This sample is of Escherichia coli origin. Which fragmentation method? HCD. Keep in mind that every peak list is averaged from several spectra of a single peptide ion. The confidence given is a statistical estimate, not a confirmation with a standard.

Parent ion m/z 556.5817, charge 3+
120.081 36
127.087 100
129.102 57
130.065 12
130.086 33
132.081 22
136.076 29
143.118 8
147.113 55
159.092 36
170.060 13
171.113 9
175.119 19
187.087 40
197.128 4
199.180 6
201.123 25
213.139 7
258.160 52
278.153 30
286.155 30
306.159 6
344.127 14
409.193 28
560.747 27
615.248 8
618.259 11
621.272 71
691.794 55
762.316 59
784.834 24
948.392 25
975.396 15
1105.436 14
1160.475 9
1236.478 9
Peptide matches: {"VWFDNRNDPDMMK": "firm"}
Modified residues: none
Elemental formula: C72H106N20O22S2
Bonds covered: 8 of 12
Protein: Penicillin-binding protein activator LpoA (lpoA, P45464)
Protein positions: 210-222
Species: Escherichia coli
Residues the ladder does not order: N5-D8, P9-D10
What each peak is:
120.081 36 [immonium F]
127.087 100 [n/a]
129.102 57 [y1-H2O]
130.065 12 [n/a]
130.086 33 [y1-NH3]
132.081 22 [n/a]
136.076 29 [n/a]
143.118 8 [n/a]
147.113 55 [y1]
159.092 36 [immonium W]
170.060 13 [n/a]
171.113 9 [n/a]
175.119 19 [n/a]
187.087 40 [n/a]
197.128 4 [n/a]
199.180 6 [n/a]
201.123 25 [n/a]
213.139 7 [n/a]
258.160 52 [a2]
278.153 30 [y2]
286.155 30 [b2]
306.159 6 [n/a]
344.127 14 [internal PDM]
409.193 28 [y3]
560.747 27 [y9^2]
615.248 8 [n/a]
618.259 11 [y10^2]
621.272 71 [y5]
691.794 55 [y11^2]
762.316 59 [n/a]
784.834 24 [y12^2]
948.392 25 [n/a]
975.396 15 [n/a]
1105.436 14 [n/a]
1160.475 9 [n/a]
1236.478 9 [n/a]